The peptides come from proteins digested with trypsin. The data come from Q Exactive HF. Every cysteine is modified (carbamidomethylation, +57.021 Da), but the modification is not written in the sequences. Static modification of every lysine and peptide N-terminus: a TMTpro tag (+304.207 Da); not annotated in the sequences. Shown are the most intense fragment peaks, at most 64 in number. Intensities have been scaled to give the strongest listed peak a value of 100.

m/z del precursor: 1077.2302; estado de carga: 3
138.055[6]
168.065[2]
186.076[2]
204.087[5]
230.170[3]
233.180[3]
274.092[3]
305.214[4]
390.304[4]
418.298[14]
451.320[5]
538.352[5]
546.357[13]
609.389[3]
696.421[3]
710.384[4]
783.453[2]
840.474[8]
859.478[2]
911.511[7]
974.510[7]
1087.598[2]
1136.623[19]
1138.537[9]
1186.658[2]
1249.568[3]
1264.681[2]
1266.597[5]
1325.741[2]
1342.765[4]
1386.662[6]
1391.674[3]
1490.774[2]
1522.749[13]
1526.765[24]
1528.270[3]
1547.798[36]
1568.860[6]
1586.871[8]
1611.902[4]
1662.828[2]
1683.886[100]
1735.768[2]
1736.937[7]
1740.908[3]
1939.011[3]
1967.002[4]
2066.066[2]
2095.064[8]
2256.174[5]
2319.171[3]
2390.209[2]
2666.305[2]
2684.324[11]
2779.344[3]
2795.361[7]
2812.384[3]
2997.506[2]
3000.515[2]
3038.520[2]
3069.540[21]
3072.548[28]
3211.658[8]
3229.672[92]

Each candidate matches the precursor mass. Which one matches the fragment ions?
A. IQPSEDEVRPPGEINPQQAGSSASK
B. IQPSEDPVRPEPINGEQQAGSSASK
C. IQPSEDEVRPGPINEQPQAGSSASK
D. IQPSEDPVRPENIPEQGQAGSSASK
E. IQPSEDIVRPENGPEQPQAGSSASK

Choice E, IQPSEDIVRPENGPEQPQAGSSASK. Matching b and y ions: 18 for A, 17 for B, 19 for C, 17 for D and 24 for E.

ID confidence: 90%
Fragment annotation: y13 1547.798, y9 1136.623, b1 418.298, b2 546.357, y23 2684.324, y6 840.474, y7 911.511, y24-NH3 2795.361, b6 974.510, b11 1568.860, y19 2256.174, y1 451.320, y2 538.352, a1 390.304, intact tag 305.214, b9 1342.765, y4 696.421, y24 2812.384, b18 2319.171, y3 609.389, y5 783.453, b19 2390.209, b8 1186.658, y12 1490.774, b9-NH3 1325.741, b7 1087.598, y10 1264.681, b5 859.478